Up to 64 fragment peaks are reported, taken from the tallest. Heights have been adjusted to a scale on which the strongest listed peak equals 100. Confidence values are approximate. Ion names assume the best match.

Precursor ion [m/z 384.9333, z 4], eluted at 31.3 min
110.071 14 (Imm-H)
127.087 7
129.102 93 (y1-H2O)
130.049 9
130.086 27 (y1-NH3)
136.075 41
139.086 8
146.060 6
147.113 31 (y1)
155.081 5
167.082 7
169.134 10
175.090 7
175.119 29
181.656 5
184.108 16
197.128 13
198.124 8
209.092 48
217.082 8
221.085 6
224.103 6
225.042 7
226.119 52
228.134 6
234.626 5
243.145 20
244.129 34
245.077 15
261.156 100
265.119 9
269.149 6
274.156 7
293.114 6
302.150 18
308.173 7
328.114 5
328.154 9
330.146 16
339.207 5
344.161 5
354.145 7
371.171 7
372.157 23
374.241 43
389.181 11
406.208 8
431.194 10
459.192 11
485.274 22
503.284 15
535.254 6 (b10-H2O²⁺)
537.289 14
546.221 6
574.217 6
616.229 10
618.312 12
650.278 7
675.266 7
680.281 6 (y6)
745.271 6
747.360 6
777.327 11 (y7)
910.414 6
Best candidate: LMAVHAHPDDESSK
Est. probability: 0.60
Lower-ranked matches: none
Likely interfering peptide: NKYEDEINK (3+), giving 243.145 [b2], 261.156 [y2], 374.241 [y3], 406.208 [b3], 503.284 [y4], 618.312 [y5], 650.278 [b5], 910.414 [y7]

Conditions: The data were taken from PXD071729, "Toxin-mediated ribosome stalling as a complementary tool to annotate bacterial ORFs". Sample origin: Mycobacterium tuberculosis H37Rv. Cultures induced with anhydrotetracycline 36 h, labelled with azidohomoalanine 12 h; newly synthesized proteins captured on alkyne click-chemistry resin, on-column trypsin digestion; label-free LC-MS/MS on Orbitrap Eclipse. Proteolysis was carried out with trypsin. What were the spectra measured on? Orbitrap Eclipse.